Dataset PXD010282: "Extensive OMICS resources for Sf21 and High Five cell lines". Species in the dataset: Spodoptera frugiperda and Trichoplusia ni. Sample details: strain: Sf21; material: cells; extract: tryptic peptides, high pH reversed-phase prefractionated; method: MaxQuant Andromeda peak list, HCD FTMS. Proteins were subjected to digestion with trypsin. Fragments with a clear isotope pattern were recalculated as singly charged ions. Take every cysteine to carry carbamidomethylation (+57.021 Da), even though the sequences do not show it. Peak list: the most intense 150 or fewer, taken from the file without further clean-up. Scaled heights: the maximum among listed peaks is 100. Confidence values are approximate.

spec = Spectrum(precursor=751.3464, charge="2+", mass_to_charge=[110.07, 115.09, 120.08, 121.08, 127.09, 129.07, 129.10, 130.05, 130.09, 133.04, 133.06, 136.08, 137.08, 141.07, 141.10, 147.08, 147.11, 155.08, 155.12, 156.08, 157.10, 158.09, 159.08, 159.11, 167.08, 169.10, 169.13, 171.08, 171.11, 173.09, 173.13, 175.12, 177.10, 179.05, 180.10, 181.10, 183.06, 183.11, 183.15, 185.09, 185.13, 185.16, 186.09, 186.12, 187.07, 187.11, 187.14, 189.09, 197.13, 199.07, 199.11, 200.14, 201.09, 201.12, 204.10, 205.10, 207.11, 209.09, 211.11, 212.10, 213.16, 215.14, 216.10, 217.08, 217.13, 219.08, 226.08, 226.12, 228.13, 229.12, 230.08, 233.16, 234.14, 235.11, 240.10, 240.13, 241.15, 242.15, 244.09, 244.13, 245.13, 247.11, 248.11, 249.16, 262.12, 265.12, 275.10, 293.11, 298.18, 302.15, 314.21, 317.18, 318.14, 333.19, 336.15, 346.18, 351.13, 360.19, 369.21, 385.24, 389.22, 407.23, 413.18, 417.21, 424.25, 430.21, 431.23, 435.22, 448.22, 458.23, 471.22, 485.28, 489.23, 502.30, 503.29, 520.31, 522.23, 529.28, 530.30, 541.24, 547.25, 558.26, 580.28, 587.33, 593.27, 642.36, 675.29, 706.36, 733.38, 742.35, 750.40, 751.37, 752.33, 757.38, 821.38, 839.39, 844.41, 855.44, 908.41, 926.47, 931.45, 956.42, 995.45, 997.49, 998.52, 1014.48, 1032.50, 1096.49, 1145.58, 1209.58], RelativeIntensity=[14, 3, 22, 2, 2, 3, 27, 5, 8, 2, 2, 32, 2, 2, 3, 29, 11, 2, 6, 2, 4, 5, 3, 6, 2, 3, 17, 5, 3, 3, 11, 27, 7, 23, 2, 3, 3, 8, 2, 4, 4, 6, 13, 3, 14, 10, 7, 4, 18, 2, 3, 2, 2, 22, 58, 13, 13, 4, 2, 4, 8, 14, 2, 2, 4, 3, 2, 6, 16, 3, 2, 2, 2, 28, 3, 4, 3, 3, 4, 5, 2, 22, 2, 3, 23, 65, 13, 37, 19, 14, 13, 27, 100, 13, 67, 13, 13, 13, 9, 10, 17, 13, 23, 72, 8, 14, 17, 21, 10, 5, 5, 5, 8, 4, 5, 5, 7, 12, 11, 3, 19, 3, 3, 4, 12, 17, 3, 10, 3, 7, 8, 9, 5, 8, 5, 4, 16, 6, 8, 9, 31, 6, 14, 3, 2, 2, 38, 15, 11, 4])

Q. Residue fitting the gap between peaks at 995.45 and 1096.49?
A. Observed difference: 101.04. Matching residue: threonine (T). Residue mass: 101.05.

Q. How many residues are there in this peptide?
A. It contains 13 residues.

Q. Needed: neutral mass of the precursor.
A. Computed: 1500.678 Da. Method: (m/z − 1.00728) × 2.

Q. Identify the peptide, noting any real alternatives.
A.
1. EYLTSSDLAEAM(+15.99)R 0.99

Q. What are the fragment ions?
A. 136.08 = Y immonium, 137.08 = Y immonium 13C, 158.09 = y1-NH3, 175.12 = y1, 265.12 = a2, 275.10 = b2-H2O, 293.11 = b2, 458.23 = y4-CH4SO, 489.23 = b4-H2O, 522.23 = y4, 529.28 = y5-CH4SO, 593.27 = y5, 642.36 = y6-CH4SO, 706.36 = y6, 742.35 = p-H2O^2, 757.38 = y7-CH4SO, 821.38 = y7, 844.41 = y8-CH4SO, 908.41 = y8, 931.45 = y9-CH4SO, 995.45 = y9, 1032.50 = y10-CH4SO, 1096.49 = y10, 1145.58 = y11-CH4SO, 1209.58 = y11